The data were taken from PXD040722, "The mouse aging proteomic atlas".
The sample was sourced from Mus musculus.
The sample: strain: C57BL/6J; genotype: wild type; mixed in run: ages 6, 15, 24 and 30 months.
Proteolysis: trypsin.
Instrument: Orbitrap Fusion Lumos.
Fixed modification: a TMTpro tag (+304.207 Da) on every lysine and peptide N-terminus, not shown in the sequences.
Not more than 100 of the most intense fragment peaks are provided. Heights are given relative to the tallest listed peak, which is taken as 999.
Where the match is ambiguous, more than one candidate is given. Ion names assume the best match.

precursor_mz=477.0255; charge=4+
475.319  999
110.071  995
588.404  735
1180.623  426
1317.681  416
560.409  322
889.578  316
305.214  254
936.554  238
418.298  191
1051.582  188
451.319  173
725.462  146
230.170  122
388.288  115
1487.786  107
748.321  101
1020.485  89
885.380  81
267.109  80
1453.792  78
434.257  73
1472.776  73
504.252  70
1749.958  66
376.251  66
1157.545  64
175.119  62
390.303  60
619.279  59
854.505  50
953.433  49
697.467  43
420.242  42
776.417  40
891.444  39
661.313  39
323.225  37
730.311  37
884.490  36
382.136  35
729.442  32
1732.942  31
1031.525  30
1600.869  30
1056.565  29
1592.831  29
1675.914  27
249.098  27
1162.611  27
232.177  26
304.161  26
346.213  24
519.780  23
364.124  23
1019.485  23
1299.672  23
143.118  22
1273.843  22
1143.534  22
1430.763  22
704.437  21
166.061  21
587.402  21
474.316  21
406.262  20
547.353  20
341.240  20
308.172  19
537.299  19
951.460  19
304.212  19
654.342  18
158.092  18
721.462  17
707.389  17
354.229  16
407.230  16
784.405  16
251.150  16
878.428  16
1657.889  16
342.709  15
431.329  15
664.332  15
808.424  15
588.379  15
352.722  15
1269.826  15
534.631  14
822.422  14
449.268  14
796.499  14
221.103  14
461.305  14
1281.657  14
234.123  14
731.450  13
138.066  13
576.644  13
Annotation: y1+ 451.319; y2++ 304.212; y3+ 721.462; y5+ 936.554; y6+ 1051.582; y7+ 1180.623; y8+ 1317.681; y9+ 1430.763; y10+ 1487.786; b1+ 418.298; b2+ 475.319; b3+ 588.404; b4+ 725.462; b5+ 854.505; b7+ 1056.565; y3-NH3+ 704.437; y3-NH3++ 352.722; y7-H2O+ 1162.611; y8-H2O+ 1299.672; b4-H2O++ 354.229; b7-H2O++ 519.780; a1+ 390.303; a3+ 560.409; a4+ 697.467; internal HE-H2O 249.098; internal IH 251.150; internal HE 267.109; internal GIH 308.172; internal HED-H2O 364.124; internal HED 382.136; Imm-H 110.071; whole tag 305.214
Match: LGIHEDSQNRK - confident, 99%
Mods: only the fixed ones; Molecular formula: C69[13C]14H139N21[15N]4O25; Error: +0.2 ppm; Matched intensity: 69%; Protein match: Heat shock protein HSP 90-alpha (Hsp90aa1, P07901); Neutral mass: 1904.073 Da